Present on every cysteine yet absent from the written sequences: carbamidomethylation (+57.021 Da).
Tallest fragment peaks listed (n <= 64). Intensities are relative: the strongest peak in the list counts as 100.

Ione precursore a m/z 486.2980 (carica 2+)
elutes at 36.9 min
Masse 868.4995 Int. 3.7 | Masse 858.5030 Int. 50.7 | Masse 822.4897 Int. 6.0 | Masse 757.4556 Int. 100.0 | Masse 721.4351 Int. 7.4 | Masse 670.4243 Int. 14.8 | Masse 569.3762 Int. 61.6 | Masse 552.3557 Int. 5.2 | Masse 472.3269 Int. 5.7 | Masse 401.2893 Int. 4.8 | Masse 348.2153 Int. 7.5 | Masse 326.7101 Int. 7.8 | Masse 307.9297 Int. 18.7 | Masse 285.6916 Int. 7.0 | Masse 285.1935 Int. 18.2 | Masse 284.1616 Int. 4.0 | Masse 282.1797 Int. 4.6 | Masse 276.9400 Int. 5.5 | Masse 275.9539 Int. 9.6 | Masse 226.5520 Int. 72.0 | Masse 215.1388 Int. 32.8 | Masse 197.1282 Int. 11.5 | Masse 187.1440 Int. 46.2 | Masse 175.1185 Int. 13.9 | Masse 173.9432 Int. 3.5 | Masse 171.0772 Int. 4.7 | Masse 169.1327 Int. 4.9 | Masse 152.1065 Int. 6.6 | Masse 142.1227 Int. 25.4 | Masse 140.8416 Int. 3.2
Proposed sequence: ITSTPAIIR, 99%
PTMs: none; Formula: C43H78N12O13; Calculated monoisotopic mass: 970.5811 Da; Explained intensity: 66%; Bonds covered: 7 of 8; Protein's organism: Fervidobacterium gondwanense; Observed mass: 970.581 Da; Order taken from the database: none
Assignments:
Masse 868.4995 Int. 3.7 = ? | Masse 858.5030 Int. 50.7 = y8 | Masse 822.4897 Int. 6.0 = ? | Masse 757.4556 Int. 100.0 = y7 | Masse 721.4351 Int. 7.4 = ? | Masse 670.4243 Int. 14.8 = y6 | Masse 569.3762 Int. 61.6 = y5 | Masse 552.3557 Int. 5.2 = ? | Masse 472.3269 Int. 5.7 = y4 | Masse 401.2893 Int. 4.8 = y3 | Masse 348.2153 Int. 7.5 = ? | Masse 326.7101 Int. 7.8 = y6-18^2 | Masse 307.9297 Int. 18.7 = ? | Masse 285.6916 Int. 7.0 = ? | Masse 285.1935 Int. 18.2 = y5^2 | Masse 284.1616 Int. 4.0 = b3-18 | Masse 282.1797 Int. 4.6 = int. PAI | Masse 276.9400 Int. 5.5 = ? | Masse 275.9539 Int. 9.6 = ? | Masse 226.5520 Int. 72.0 = ? | Masse 215.1388 Int. 32.8 = b2 | Masse 197.1282 Int. 11.5 = b2-18 | Masse 187.1440 Int. 46.2 = a2 | Masse 175.1185 Int. 13.9 = y1 | Masse 173.9432 Int. 3.5 = ? | Masse 171.0772 Int. 4.7 = ? | Masse 169.1327 Int. 4.9 = ? | Masse 152.1065 Int. 6.6 = ? | Masse 142.1227 Int. 25.4 = ? | Masse 140.8416 Int. 3.2 = ?

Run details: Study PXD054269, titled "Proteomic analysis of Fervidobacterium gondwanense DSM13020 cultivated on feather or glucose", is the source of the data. The sample comes from Fervidobacterium gondwanense DSM 13020. Sample conditions: strain: DSM 13020; genome: CP126501. Proteolysis was carried out with trypsin. Tandem mass spectra were obtained on Orbitrap Exploris 480.